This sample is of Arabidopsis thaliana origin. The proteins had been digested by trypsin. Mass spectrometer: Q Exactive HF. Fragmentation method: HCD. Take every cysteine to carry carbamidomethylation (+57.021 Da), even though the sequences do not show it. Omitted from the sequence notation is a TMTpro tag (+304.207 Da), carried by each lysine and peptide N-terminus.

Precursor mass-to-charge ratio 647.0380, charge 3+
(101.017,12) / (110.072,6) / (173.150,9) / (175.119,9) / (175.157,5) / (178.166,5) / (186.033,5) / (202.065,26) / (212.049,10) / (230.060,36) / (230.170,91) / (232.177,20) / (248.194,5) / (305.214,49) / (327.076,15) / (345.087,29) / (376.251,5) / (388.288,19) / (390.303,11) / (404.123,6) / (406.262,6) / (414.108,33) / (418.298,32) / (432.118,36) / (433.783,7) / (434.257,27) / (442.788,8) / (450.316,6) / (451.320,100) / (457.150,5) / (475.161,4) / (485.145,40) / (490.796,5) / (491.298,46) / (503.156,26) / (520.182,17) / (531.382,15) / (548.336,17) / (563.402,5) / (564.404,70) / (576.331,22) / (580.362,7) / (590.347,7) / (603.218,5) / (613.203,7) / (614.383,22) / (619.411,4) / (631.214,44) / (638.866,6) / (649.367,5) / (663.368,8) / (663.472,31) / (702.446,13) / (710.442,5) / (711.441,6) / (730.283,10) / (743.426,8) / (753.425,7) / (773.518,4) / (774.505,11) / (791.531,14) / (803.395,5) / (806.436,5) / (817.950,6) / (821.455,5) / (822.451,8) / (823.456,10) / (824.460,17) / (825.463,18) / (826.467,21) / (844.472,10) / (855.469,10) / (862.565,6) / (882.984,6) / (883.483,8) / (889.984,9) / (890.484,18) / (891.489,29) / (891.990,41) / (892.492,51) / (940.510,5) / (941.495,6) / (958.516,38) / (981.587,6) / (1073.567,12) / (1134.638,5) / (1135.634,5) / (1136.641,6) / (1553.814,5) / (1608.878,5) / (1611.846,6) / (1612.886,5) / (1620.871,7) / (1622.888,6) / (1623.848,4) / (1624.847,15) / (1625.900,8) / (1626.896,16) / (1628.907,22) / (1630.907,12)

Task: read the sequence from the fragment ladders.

The neutral mass calculated from the precursor m/z 647.0380 and charge 3+ is 1938.092 Da.

y fragments, read from the C-terminus, starting with one water and one proton (19.018):
y1 451.320: +432.302 = K(+304.21)
y2 614.383: +163.063 = Y
y3 743.426: +129.043 = E
y4 844.472: +101.046 = T
y5 958.516: +114.044 = N
Subtracting the last y ion from MH+: 980.58 = an unassigned stretch

For the b series, read from the N-terminus and start from a proton (1.007):
b1 434.257: +433.250 = E with the terminal +304.21
b3 981.587: +547.330 = a gap (could be D + K(+304.21), in either order)

So far the sequence reads E[gap 547.330]NTEYK, with masses in place of the unread parts.

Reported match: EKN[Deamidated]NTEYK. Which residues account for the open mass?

547.330: K[TMTpro]N[Deamidated], 547.329 by calculation
Its calculated mass is 1938.088 Da, and the precursor gives 1938.092.

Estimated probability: 99%
Fragment assignments: cleaved tag = 305.214, a_1 = 406.262, b_2 2+ = 433.783, b_1 = 434.257, y_1 = 451.320, b_3 2+ = 491.298, y_2 = 614.383, b_6 2+ = 663.368, y_3 = 743.426, y_7 2+ = 753.425, y_4-H2O = 826.467, y_4 = 844.472, y_5-H2O = 940.510, y_5-NH3 = 941.495, y_5 = 958.516, b_3 = 981.587